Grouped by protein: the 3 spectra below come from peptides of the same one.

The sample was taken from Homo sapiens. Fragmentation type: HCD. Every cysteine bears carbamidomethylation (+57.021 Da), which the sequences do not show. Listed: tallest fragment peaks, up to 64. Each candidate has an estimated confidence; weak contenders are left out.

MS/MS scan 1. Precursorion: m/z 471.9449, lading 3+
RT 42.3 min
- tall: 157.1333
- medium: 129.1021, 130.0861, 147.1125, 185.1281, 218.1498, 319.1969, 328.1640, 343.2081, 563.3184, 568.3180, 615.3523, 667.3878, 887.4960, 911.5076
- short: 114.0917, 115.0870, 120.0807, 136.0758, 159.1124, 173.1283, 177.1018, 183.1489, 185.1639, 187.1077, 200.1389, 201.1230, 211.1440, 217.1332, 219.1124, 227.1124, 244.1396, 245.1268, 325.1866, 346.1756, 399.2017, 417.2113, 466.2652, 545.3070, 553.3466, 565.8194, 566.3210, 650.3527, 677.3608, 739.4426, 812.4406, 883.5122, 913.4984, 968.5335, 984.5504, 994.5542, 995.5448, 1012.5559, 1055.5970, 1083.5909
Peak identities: 147.11 [y1], 218.15 [y2], 319.20 [y3], 466.27 [y4], 563.32 [y5], 677.36 [y6], 887.50 [y8], 565.82 [y10²⁺], 615.35 [y11²⁺], 185.13 [b2], 129.10 [y1-H2O], 130.09 [y1-NH3], 200.14 [y2-H2O], 201.12 [y2-NH3], 545.31 [y5-H2O], 157.13 [a2], 159.11 [VS-CO internal], 183.15 [PL-CO internal], 187.11 [VS internal], 211.14 [PL internal], 217.13 [PF-CO internal], 244.14 [SR internal], 245.13 [PF internal], 325.19 [PLN internal], 328.16 [PFT-H2O internal], 343.21 [VSR internal], 346.18 [PFT internal], 417.21 [PFTA internal], 120.08 [immonium F], 566.32 [y10²⁺ isotope]
Putative peptide: AIVSRPLNPFTAK
P(correct): 0.99
Alternatives: -

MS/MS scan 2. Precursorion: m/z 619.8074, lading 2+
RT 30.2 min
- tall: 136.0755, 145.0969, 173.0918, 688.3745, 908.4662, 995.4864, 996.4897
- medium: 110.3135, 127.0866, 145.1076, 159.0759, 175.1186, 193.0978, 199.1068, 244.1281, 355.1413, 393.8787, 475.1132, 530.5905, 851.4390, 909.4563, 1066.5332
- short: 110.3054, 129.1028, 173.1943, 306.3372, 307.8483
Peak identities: 175.12 [y1], 688.37 [y6], 851.44 [y7], 908.47 [y8], 995.49 [y9], 1066.53 [y10], 173.09 [b2], 244.13 [b3], 145.10 [a2], 159.08 [AS internal], 136.08 [immonium Y], 996.49 [y9 isotope]
Putative peptide: TAASGYGTQNIR
P(correct): 0.99
Alternatives: -

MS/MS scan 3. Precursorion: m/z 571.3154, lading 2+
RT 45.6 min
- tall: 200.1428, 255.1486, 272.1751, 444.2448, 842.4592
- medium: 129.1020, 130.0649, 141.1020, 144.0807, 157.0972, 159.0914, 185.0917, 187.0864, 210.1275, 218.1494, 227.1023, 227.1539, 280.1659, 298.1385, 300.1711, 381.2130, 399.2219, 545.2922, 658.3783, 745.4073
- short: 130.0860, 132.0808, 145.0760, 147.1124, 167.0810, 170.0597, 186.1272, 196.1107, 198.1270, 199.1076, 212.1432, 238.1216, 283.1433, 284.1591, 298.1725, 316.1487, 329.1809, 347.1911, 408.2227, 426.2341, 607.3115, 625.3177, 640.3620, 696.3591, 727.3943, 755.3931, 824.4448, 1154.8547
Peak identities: 147.11 [y1], 218.15 [y2], 347.19 [y3], 444.24 [y4], 545.29 [y5], 658.38 [y6], 745.41 [y7], 842.46 [y8], 300.17 [b2], 129.10 [y1-H2O], 130.09 [y1-NH3], 329.18 [y3-H2O], 426.23 [y4-H2O], 640.36 [y6-H2O], 727.39 [y7-H2O], 824.44 [y8-H2O], 272.18 [a2], 157.10 [PS-CO internal], 167.08 [PS-H2O internal], 185.09 [PS internal], 199.11 [TP internal], 227.10 [PE internal], 298.14 [PEA internal], 399.22 [PSLT internal], 625.32 [PSLTPE internal], 159.09 [immonium W]
Putative peptide: WIPSLTPEAK
P(correct): 0.99
Alternatives: -

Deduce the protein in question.
Nitric oxide synthase-interacting protein (NOSIP, Q9Y314).

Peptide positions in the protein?
TAASGYGTQNIR (23-34), AIVSRPLNPFTAK (120-132), WIPSLTPEAK (163-172).

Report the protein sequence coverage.
Coverage = 35/301 residues = 12%.